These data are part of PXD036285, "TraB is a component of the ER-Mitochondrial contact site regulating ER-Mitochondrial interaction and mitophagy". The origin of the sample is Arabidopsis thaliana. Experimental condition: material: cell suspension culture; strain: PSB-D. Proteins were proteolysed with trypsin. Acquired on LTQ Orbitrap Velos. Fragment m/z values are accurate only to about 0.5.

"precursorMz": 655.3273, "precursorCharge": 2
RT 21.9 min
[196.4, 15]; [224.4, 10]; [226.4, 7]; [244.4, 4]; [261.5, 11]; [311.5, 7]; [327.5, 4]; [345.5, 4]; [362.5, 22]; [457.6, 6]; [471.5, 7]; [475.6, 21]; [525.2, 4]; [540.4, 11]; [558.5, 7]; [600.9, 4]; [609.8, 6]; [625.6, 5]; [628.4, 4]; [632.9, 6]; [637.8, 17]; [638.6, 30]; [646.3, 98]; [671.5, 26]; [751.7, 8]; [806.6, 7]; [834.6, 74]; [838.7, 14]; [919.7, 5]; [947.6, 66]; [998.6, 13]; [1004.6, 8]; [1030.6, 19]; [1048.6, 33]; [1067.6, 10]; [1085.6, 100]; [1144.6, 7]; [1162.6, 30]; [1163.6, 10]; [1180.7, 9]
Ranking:
- [Gln->pyro-Glu]-QISC[Carbamidomethyl]SLYLTNK (99%)
Mods: cyclisation to pyroglutamate on the N-terminus and carbamidomethylation on C4 | Chemical formula: C57H92N14O19S | Calculated monoisotopic mass: 1308.6384 Da | Bonds covered: 8 of 10 | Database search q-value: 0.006 | Observed mass: 1308.640 Da
Marked peaks:
y9 1085.6
parent-H2O++ 646.3
y5 638.6
y3 362.5
y4 475.6
y7 838.7
y8 998.6
y2 261.5
y9-H2O 1067.6
y6 751.7
y4-H2O 457.6
y2-NH3 244.4
y3-NH3 345.5